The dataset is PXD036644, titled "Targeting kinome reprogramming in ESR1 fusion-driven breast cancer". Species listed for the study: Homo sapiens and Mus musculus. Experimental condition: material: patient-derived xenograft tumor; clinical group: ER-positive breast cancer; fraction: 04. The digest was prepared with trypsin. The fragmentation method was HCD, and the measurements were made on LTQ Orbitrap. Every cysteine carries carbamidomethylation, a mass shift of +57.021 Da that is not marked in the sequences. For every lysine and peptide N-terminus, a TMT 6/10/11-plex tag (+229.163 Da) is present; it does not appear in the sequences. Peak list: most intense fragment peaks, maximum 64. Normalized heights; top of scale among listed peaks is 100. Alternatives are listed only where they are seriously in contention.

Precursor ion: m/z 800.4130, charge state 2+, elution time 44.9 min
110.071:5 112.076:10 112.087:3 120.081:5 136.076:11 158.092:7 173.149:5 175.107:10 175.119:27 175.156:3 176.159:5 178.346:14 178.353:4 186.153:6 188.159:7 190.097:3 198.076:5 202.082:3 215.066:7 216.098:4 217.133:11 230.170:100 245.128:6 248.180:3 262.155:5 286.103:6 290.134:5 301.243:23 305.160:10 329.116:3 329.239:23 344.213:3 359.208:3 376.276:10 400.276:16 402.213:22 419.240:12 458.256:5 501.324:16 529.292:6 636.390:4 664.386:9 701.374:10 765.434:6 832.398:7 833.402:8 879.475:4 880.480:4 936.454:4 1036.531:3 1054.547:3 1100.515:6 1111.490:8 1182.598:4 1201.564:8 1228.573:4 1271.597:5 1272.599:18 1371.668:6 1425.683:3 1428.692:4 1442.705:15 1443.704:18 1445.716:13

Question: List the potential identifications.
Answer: VATYTNSSQPFR
Match confidence: probable

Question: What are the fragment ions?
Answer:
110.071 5 ?
112.076 10 ?
112.087 3 immonium R-NH3
120.081 5 immonium F
136.076 11 immonium Y
158.092 7 y1-NH3
173.149 5 ?
175.107 10 ?
175.119 27 y1
175.156 3 ?
176.159 5 ?
178.346 14 ?
178.353 4 ?
186.153 6 ?
188.159 7 ?
190.097 3 ?
198.076 5 ?
202.082 3 ?
215.066 7 ?
216.098 4 ?
217.133 11 ?
230.170 100 intact tag
245.128 6 ?
248.180 3 ?
262.155 5 ?
286.103 6 ?
290.134 5 ?
301.243 23 a1
305.160 10 y2-NH3
329.116 3 ?
329.239 23 b1
344.213 3 ?
359.208 3 ?
376.276 10 ?
400.276 16 b2
402.213 22 y3-NH3
419.240 12 y3
458.256 5 ?
501.324 16 b3
529.292 6 y4-H2O
636.390 4 a4
664.386 9 b4
701.374 10 ?
765.434 6 b5
832.398 7 ?
833.402 8 ?
879.475 4 b6
880.480 4 b6 isotope
936.454 4 y8
1036.531 3 ?
1054.547 3 ?
1100.515 6 ?
1111.490 8 ?
1182.598 4 ?
1201.564 8 ?
1228.573 4 ?
1271.597 5 y11
1272.599 18 ?
1371.668 6 ?
1425.683 3 ?
1428.692 4 ?
1442.705 15 ?
1443.704 18 ?
1445.716 13 ?

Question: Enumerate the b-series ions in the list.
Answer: b1, b2, b3, b4, b5 and b6.

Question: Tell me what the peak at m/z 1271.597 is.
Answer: At m/z 1271.597 the ion is y11, which denotes the last 11 residues (ATYTNSSQPFR), charge 1+.

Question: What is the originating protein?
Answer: DNA polymerase delta subunit 2 (POLD2, P49005, Homo sapiens), residues 29 to 40 (other genes whose proteins hold it: 1).